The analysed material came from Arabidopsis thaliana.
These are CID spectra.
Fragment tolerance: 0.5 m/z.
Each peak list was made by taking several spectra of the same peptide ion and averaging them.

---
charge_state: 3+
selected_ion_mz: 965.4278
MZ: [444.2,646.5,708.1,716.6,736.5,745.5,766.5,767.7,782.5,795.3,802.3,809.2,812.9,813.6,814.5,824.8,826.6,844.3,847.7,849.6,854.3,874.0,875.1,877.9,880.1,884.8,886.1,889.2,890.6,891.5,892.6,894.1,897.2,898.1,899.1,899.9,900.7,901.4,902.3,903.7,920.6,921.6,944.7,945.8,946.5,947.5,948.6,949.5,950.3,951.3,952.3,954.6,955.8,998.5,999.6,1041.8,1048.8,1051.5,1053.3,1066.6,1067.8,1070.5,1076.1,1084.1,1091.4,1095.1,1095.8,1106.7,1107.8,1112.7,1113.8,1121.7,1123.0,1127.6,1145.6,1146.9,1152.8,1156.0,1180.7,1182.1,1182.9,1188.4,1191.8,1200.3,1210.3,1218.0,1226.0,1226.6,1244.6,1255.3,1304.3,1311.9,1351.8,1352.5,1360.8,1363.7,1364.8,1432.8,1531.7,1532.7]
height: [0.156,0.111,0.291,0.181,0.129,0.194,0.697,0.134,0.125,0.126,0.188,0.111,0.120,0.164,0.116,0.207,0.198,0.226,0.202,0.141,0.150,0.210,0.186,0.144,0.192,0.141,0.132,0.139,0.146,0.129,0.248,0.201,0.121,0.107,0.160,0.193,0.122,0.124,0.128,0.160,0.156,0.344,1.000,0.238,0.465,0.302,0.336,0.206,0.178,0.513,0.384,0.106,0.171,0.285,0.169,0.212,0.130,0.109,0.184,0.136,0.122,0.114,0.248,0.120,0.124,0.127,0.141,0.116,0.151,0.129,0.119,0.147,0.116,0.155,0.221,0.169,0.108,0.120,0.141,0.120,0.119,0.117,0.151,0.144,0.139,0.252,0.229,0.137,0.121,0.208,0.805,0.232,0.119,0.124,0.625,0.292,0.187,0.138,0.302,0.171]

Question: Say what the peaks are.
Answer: b5 at 444.2; y5 at 646.5; b8 at 745.5; b16++ at 766.5; b9 at 802.3; y15++ at 948.6; b11 or y16++ at 998.5; b20++ at 1041.8; b12-H2O at 1127.6; b12 at 1145.6; b24-H3PO4++ at 1255.3; b24++ at 1304.3; b25-H3PO4++ at 1311.9; b25++ at 1360.8; y10 at 1363.7; b15 at 1432.8; b16 at 1531.7; b16 isotope at 1532.7

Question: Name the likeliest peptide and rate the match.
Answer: [Dimethyl]-SGEAAGPM[Oxidation]GPVFSSLVYEEES[Phospho]DNELK[Dimethyl]
Confidence: 0.98

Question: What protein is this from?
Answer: Acyl-CoA-binding domain-containing protein 1 (ACBP1, Q9SM23), residues 193 to 218.

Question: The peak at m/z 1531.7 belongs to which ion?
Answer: m/z 1531.7 is b16: the first 16 residues (SGEAAGPMGPVFSSLV), charge 1+.

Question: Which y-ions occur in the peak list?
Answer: y5, y10 and y15.